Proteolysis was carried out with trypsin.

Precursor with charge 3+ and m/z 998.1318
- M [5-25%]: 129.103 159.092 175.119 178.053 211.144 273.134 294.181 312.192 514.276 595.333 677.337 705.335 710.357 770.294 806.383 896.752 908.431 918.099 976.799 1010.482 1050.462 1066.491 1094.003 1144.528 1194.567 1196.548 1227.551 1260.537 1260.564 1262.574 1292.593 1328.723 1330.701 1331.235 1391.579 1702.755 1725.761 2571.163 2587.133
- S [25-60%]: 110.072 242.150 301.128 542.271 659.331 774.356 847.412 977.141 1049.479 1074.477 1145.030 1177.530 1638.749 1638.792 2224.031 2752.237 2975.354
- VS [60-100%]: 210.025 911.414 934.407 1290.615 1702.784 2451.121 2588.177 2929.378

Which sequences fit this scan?
IQYHYTNEQLPLTMWYHDHVM[Oxidation]TR
Confidence: 99%
Other contenders: none found

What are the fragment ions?
ion	m/z
immonium H	110.072
immonium W	159.092
y1+	175.119
internal-LP	211.144
b2+	242.150
internal-YH-CO	273.134
internal-PLT-H2O	294.181
internal-YH	301.128
internal-PLT	312.192
a4+	514.276
b4+	542.271
y5-CH4SO+	595.333
y5+	659.331
a5+	677.337
b5+	705.335
y6-CH4SO+	710.357
y6+	774.356
b6+	806.383
y7-CH4SO+	847.412
y14++	908.431
y7+	911.414
precursor-CH4SO+++	976.799
precursor-CH4SO+++ isotope	977.141
y8-CH4SO+	1010.482
y8+	1074.477
y17++	1094.003
y18++	1144.528
y18++ isotope	1145.030
b9+	1177.530
b19-NH3++	1227.551
y9+	1260.564
b10+	1290.615
y13-CH4SO+	1638.792
y13+	1702.784
y19+	2451.121
y20-NH3+	2571.163
y20+	2588.177

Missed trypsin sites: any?
Missed sites: 0.